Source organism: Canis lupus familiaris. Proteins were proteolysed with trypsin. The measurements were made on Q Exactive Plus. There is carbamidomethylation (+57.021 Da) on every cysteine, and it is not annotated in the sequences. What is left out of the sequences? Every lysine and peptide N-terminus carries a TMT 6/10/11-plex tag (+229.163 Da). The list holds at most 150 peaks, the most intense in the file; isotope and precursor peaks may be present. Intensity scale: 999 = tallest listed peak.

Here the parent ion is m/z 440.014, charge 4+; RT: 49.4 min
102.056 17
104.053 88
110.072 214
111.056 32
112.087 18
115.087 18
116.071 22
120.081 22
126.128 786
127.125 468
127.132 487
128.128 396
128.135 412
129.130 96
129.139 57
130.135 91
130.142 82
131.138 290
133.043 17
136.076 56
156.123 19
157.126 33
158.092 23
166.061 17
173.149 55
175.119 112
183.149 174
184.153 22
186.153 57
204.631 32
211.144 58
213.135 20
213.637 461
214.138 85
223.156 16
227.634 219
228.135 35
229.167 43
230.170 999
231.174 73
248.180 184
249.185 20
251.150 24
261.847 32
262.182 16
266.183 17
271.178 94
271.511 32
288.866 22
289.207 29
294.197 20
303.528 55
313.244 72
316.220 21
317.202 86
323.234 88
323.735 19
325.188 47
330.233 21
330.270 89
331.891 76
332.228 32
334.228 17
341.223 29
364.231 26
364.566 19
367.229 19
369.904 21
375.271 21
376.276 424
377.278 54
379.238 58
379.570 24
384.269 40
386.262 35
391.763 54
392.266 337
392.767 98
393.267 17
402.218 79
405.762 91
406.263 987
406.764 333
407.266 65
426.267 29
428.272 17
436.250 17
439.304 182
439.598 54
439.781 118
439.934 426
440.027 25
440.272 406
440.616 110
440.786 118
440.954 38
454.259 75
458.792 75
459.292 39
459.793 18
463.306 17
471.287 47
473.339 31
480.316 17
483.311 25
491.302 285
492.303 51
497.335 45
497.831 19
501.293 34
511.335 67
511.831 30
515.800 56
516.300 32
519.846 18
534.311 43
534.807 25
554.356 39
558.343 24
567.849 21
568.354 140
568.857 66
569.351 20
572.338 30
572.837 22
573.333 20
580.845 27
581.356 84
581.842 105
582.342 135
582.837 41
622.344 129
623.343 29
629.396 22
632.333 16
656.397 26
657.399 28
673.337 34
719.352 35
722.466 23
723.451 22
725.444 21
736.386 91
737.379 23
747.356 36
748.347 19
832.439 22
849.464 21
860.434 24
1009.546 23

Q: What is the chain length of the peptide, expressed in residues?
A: It has 9 residues.

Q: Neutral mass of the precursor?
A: That works out to 1756.027 Da: (m/z − 1.00728) × 4.

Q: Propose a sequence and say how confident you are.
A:
#1 SHKPLNMDK [near certain, 99%]

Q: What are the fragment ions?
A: 104.053 = Imm-M, 110.072 = Imm-H, 126.128 = reporter, 127.125 = reporter, 127.132 = reporter, 128.128 = reporter, 128.135 = reporter, 129.130 = reporter, 129.139 = reporter, 130.135 = reporter, 130.142 = reporter, 131.138 = reporter, 227.634 = b2++, 228.135 = b2++ isotope, 230.170 = whole tag, 231.174 = whole tag isotope, 271.178 = b3+++, 271.511 = b3+++ isotope, 289.207 = a1+, 303.528 = b4+++, 317.202 = b1+, 325.188 = int PLN, 341.223 = b5+++, 376.276 = y1+, 377.278 = y1+ isotope, 379.238 = b6+++, 379.570 = b6+++ isotope, 406.263 = b3++, 406.764 = b3++ isotope, 407.266 = b3++ 2nd isotope, 426.267 = a2+, 436.250 = b2-H2O+, 454.259 = b2+, 491.302 = y2+, 492.303 = y2+ isotope, 511.335 = b5++, 568.354 = b6++, 568.857 = b6++ isotope, 622.344 = y3+, 623.343 = y3+ isotope, 736.386 = y4+, 832.439 = y5-NH3+, 849.464 = y5+

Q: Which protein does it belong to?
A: C4a anaphylatoxin (LOC481722, A0A8P0PB17), residues 768 to 776; the same sequence is also encoded elsewhere (other genes: 1).

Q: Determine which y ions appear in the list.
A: y1, y2, y3, y4 and y5.